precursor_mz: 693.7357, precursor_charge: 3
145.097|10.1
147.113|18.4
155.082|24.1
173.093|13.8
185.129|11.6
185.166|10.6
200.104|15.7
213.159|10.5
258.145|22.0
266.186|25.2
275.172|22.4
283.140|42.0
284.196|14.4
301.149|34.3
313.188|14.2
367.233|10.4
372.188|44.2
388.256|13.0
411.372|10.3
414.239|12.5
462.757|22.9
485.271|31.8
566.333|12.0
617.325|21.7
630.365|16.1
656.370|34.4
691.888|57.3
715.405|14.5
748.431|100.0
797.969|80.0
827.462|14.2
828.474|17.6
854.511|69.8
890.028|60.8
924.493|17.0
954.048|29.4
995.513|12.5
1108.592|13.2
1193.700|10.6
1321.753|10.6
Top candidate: ATQALVLAPTRELAQQIQK (prob. 99%)
Modified residues: none
Calculated mass: 2078.1848 Da
Intensity explained: 79%
Bond coverage: 11 of 18
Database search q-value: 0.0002
Protein match: Eukaryotic initiation factor 4A-I (Eif4a1, P60843)
Taxon: Mus musculus
Peak assignments:
y13 2+: 748.43
y14 2+: 797.97
y15 2+: 854.51
y16 2+: 890.03
y12 2+: 691.89
b4: 372.19
b3-H2O: 283.14
y11 2+: 656.37
b3: 301.15
b5: 485.27
y17 2+: 954.05
b2-H2O: 155.08
y2: 275.17
y2-NH3: 258.15
y1: 147.11
internal QA: 200.10
y6: 715.41
internal ALV: 284.20
internal QAL: 313.19
b2: 173.09
y3: 388.26
b6-H2O: 566.33
internal AL: 185.13
internal LV-CO: 185.17
internal LV: 213.16
a2: 145.10

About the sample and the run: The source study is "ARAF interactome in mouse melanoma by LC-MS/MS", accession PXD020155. Sample source (organism): Mus musculus. Digested with trypsin. Instrument and fragmentation method: Q Exactive HF-X, HCD.